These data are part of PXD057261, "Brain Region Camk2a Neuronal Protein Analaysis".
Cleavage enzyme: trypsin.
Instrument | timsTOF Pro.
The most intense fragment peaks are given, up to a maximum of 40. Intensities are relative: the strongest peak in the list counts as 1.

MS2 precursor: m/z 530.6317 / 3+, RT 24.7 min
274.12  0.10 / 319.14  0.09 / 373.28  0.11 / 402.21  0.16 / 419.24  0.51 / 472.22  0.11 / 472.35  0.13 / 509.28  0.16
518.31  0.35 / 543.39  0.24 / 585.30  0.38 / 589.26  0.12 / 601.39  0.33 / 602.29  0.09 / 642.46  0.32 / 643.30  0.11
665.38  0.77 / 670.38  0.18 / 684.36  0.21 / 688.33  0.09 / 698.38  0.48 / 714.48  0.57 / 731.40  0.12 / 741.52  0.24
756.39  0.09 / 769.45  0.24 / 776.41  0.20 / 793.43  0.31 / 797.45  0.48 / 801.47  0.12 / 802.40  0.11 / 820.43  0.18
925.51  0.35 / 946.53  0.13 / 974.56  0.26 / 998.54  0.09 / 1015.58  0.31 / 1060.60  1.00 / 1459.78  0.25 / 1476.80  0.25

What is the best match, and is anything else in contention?
1) LAERDIVQFVPFR, 99%

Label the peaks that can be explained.
419.24 is y3+, 518.31 is y4+, 665.38 is y5+, 793.43 is y6+, 1476.80 is y12+, 585.30 is b5+, 698.38 is b6+, 797.45 is b7+, 925.51 is b8+, 402.21 is y3-NH3+, 776.41 is y6-NH3+, 1459.78 is y12-NH3+, 472.22 is int AERD